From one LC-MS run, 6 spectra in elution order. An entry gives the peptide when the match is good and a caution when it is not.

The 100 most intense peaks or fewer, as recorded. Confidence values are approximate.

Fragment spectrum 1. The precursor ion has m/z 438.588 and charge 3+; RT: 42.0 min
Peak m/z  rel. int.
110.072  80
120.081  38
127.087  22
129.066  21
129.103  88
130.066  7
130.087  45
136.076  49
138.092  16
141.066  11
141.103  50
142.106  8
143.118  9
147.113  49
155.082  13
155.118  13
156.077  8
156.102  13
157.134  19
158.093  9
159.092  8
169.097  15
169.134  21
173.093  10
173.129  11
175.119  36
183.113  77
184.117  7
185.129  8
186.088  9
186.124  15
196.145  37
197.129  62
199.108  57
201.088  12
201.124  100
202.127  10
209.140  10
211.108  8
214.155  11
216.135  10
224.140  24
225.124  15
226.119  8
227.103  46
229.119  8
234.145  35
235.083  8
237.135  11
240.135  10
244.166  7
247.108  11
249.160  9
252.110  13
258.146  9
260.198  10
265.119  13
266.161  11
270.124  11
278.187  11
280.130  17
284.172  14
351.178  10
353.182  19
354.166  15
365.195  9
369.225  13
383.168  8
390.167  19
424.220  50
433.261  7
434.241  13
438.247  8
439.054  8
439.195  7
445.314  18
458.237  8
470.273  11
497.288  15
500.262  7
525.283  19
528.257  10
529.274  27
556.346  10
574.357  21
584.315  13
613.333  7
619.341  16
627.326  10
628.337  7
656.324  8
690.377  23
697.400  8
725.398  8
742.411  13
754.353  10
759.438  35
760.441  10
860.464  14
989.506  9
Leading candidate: QLEALGQEK[Carbamidomethyl]LK (more likely than not, 75%)
Labelled peaks:
y1-H2O: 129.103
y1-NH3: 130.087
y1: 147.113
a2: 214.155
b2-H2O: 224.140
b2-NH3: 225.124
y2: 260.198
b3-H2O: 353.182
b3-NH3: 354.166
b4-H2O: 424.220
y3: 445.314
y4-H2O: 556.346
y4: 574.357
y6-NH3: 742.411
y6: 759.438
y6 13C: 760.441

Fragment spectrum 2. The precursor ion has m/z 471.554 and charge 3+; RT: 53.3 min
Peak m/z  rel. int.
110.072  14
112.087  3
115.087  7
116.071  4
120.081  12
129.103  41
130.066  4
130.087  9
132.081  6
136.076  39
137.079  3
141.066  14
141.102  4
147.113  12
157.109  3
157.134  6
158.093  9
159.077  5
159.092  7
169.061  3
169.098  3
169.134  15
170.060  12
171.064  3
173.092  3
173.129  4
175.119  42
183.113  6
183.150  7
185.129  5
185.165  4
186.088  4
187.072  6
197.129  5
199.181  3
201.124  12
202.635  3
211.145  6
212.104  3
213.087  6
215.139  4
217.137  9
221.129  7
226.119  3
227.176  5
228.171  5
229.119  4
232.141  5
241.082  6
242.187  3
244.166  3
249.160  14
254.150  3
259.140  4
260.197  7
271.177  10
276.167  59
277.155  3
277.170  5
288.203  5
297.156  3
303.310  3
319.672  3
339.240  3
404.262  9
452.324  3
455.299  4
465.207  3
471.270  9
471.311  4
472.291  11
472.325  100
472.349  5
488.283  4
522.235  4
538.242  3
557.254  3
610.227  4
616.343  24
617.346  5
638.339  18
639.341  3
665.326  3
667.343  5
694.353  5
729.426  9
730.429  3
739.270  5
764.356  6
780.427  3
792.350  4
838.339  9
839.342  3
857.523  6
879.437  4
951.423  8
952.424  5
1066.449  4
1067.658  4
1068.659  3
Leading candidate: ADIVENQVMDTR with a sodium ion in place of a proton (+21.982 Da); the site is not settled (highly likely, 90%)
Labelled peaks:
R-NH3 immonium: 112.087
y1-H2O: 157.109
y1-NH3: 158.093
a2: 159.077
b2-H2O: 169.061
y1: 175.119
b2: 187.072
y2-NH3: 259.140
y2: 276.167
y2 13C: 277.170
y4: 522.235
y9²⁺: 557.254
a7: 764.356
b7: 792.350

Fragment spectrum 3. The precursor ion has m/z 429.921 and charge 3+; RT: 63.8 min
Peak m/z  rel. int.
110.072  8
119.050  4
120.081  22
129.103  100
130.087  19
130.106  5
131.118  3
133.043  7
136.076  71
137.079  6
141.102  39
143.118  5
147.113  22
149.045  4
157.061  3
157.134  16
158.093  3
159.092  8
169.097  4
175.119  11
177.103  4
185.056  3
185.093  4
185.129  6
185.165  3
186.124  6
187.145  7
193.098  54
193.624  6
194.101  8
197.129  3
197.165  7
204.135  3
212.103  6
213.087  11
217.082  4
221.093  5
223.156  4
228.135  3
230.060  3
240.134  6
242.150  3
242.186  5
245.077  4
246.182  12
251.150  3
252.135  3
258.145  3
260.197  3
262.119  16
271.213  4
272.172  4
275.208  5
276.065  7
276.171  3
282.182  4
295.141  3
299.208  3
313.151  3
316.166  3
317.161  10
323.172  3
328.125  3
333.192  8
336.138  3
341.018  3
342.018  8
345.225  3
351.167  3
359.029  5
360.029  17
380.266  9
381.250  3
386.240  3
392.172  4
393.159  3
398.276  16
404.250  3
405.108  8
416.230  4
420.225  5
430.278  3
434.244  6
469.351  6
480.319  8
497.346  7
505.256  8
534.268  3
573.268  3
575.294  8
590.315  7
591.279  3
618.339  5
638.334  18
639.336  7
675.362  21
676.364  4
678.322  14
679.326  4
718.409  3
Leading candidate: K[Carbamidomethyl]IVVLGSNSWK (about even, 50%) / [Carbamidomethyl]-KIVVLGSNSWK (about even, 40%)
The peaks do not settle the modification site.
Labelled peaks for the leading candidate:
y1-H2O: 129.103
y1-NH3: 130.087
y1-H2O 13C: 130.106
b2-H2O²⁺: 141.102
y1: 147.113
W immonium: 159.092
int. LGS-H2O: 240.134
int. LGS: 258.145
a2: 271.213
b2-NH3: 282.182
b2: 299.208
y2-NH3: 316.166
y2: 333.192
b3-H2O: 380.266
b3-NH3: 381.250
b3: 398.276
y3: 420.225
a4: 469.351
b4-NH3: 480.319
b4: 497.346
y4: 534.268
y6: 678.322
y6 13C: 679.326

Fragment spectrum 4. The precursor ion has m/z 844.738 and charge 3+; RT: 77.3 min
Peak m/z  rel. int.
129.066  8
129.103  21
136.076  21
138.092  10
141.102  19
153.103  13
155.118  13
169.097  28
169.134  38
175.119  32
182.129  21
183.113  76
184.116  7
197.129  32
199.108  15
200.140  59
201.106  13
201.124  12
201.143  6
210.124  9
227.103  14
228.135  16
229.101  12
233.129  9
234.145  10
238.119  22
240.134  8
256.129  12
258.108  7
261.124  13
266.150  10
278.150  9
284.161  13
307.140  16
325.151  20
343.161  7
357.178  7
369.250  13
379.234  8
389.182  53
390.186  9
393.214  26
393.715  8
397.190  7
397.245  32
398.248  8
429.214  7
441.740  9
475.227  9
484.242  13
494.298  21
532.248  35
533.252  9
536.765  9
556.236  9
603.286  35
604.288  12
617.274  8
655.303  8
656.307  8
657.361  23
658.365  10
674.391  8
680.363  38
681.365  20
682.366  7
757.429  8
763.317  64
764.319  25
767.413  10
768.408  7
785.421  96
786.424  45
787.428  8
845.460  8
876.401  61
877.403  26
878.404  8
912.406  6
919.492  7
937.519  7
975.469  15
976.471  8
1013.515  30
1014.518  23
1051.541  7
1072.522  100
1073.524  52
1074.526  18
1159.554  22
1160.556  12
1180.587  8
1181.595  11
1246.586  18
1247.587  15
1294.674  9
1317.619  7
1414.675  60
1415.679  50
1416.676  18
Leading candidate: [Carbamidomethyl]-VMTIPYQPMPASSPVIC[Carbamidomethyl]AGGQDR (more likely than not, 70%)
Labelled peaks:
a1: 129.103
Y immonium: 136.076
y1: 175.119
y4²⁺: 238.119
int. PAS: 256.129
int. SPV-H2O: 266.150
int. SPV: 284.161
int. PASS: 343.161
b3: 389.182
b3 13C: 390.186
int. PMPA: 397.190
int. SPVI: 397.245
int. SPVI 13C: 398.248
y4: 475.227
y5: 532.248
y5 13C: 533.252
y10²⁺: 536.765
y6: 603.286
y6 13C: 604.288
int. PYQPM: 617.274
y7: 763.317
y7 13C: 764.319
y8: 876.401
y8 13C: 877.403
y8 13C2: 878.404
y9: 975.469
y9 13C: 976.471
y10: 1072.522
y10 13C: 1073.524
y10 13C2: 1074.526
y11: 1159.554
y11 13C: 1160.556
y12: 1246.586
y12 13C: 1247.587
y13: 1317.619
y14: 1414.675
y14 13C: 1415.679
y14 13C2: 1416.676

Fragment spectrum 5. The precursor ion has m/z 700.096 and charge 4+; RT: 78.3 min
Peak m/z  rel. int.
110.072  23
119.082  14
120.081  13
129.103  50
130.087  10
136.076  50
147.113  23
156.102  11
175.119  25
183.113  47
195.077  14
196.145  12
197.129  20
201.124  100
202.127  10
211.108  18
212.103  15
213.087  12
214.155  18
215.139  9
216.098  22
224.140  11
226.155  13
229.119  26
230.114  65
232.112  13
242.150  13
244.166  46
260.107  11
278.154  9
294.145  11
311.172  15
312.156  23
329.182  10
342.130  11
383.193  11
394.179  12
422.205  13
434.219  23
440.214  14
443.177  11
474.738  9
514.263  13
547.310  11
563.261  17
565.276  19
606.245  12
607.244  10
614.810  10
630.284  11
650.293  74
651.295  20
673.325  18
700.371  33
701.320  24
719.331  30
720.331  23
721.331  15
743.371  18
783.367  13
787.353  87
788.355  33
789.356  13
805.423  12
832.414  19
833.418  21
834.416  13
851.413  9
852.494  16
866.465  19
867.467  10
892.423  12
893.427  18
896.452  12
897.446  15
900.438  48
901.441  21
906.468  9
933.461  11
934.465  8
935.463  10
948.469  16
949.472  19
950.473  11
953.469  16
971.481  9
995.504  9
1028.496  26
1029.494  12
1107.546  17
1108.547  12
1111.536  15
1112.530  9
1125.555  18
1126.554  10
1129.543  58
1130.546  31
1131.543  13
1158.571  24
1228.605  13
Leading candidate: EVTQIERDPGLDSQVTQLHSEMQR with an M+1 precursor (highly likely, 95%)
Labelled peaks:
H immonium: 110.072
y1: 175.119
a2: 201.124
a2 13C: 202.127
b2-H2O: 211.108
b2: 229.119
int. VTQ-H2O: 311.172
b3-H2O: 312.156
int. VTQ: 329.182
int. DPGL: 383.193
y6²⁺: 394.179
y3: 434.219
b4-H2O: 440.214
int. IERD: 514.263
y4: 563.261
y9²⁺: 565.276
y10²⁺: 614.810
y5: 650.293
y5 13C: 651.295
y6: 787.353
y6 13C: 788.355
y6 13C2: 789.356
y7: 900.438
y7 13C: 901.441
b8-H2O: 953.469
b8: 971.481
y8: 1028.496
y8 13C: 1029.494
b10-H2O: 1107.546
b10-H2O 13C: 1108.547
y9-H2O: 1111.536
y9-H2O 13C: 1112.530
b10: 1125.555
b10 13C: 1126.554
y9: 1129.543
y9 13C: 1130.546
y9 13C2: 1131.543
y10: 1228.605

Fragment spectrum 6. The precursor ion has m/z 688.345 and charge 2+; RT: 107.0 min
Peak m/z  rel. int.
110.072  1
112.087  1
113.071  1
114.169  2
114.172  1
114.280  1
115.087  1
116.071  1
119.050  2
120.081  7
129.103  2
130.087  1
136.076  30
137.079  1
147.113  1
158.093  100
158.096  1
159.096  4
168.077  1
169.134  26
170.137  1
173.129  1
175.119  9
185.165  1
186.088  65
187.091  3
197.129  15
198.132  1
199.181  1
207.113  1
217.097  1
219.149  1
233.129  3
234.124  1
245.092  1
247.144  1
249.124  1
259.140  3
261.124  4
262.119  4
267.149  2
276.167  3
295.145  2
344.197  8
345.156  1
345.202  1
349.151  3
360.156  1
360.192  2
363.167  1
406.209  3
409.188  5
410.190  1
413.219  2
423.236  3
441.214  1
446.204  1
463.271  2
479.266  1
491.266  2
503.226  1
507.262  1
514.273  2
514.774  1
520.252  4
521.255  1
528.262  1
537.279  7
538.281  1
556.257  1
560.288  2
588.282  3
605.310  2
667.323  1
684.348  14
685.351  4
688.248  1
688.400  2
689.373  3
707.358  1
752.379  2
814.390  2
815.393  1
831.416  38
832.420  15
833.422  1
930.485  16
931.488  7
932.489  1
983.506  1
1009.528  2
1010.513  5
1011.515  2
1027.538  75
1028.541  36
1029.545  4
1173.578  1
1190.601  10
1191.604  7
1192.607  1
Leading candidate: [Carbamidomethyl]-GAYPVFFNFTR (more likely than not, 75%)
Labelled peaks:
R-NH3 immonium: 112.087
F immonium: 120.081
Y immonium: 136.076
Y immonium 13C: 137.079
a2: 158.093
a2 13C: 159.096
b2-H2O: 168.077
int. PV-CO: 169.134
int. PV-CO 13C: 170.137
y1: 175.119
b2: 186.088
b2 13C: 187.091
int. PV: 197.129
int. PV 13C: 198.132
int. VF-CO: 219.149
int. YP-CO: 233.129
int. FN-CO: 234.124
int. VF: 247.144
int. FT: 249.124
y2-NH3: 259.140
int. YP: 261.124
int. FN: 262.119
int. FF-CO: 267.149
y2: 276.167
int. FF: 295.145
int. PVF: 344.197
int. NFT-H2O: 345.156
int. PVF 13C: 345.202
b3: 349.151
int. YPV: 360.192
int. NFT: 363.167
y3-NH3: 406.209
int. FFN: 409.188
int. FFN 13C: 410.190
y3: 423.236
b4: 446.204
int. PVFF: 491.266
int. YPVF: 507.262
y8²⁺: 514.273
y8²⁺ 13C: 514.774
y4-NH3: 520.252
y4-NH3 13C: 521.255
y4: 537.279
y4 13C: 538.281
int. FFNF: 556.257
int. PVFFN: 605.310
y5-NH3: 667.323
y5: 684.348
y5 13C: 685.351
int. PVFFNF: 752.379
y6-NH3: 814.390
y6-NH3 13C: 815.393
y6: 831.416
y6 13C: 832.420
y6 13C2: 833.422
y7: 930.485
y7 13C: 931.488
y7 13C2: 932.489
y8-H2O: 1009.528
y8-NH3: 1010.513
y8-NH3 13C: 1011.515
y8: 1027.538
y8 13C: 1028.541
y8 13C2: 1029.545
y9-NH3: 1173.578
y9: 1190.601
y9 13C: 1191.604
y9 13C2: 1192.607

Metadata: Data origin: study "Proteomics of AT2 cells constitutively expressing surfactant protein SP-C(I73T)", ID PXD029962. Sampled organism(s): Mus musculus. Sample details: strain: C57BL/6J; material: isolated lung alveolar type 2 cells; genotype: wild type (WT/CreERT). Protease for the digest: trypsin. Acquired on Q Exactive HF with HCD.